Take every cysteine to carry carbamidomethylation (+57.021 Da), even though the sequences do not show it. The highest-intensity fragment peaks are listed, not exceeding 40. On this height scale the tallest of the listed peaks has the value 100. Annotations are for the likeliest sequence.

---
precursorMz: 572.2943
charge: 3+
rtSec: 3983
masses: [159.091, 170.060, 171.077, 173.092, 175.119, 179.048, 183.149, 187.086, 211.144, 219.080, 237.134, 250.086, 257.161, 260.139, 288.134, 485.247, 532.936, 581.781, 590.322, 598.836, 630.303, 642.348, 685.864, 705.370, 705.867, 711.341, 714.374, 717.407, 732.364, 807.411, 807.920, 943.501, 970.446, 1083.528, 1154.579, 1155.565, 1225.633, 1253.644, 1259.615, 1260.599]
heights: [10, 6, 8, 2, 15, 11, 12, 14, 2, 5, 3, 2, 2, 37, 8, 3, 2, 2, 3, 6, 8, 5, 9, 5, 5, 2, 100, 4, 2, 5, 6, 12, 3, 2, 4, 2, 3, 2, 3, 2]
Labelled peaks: 175.119 y1 | 717.407 y7 | 943.501 y9 | 598.836 y11^2 | 642.348 y12^2 | 685.864 y13^2 | 714.374 y14^2 | 807.411 y15^2 | 288.134 b2 | 257.161 y2-17 | 590.322 y11-17^2 | 705.370 y14-18^2 | 705.867 y14-17^2 | 260.139 a2 | 159.091 imm. W
Sequence: TWGSSPRPEGAMLAVR (99%)
PTMs: none
Molecular formula: C74H119N23O22S
Taxon: Cupriavidus metallidurans
Order taken from the database: P6-R7, P8-E9, G10-V15

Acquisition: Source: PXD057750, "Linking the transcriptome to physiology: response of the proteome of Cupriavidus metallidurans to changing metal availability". Species: Cupriavidus metallidurans CH34. The sample: medium: Tris-buffered mineral salt medium with sodium gluconate. Proteins were proteolysed with trypsin. The measurements used Orbitrap Exploris 480 as the mass spectrometer and HCD for fragmentation.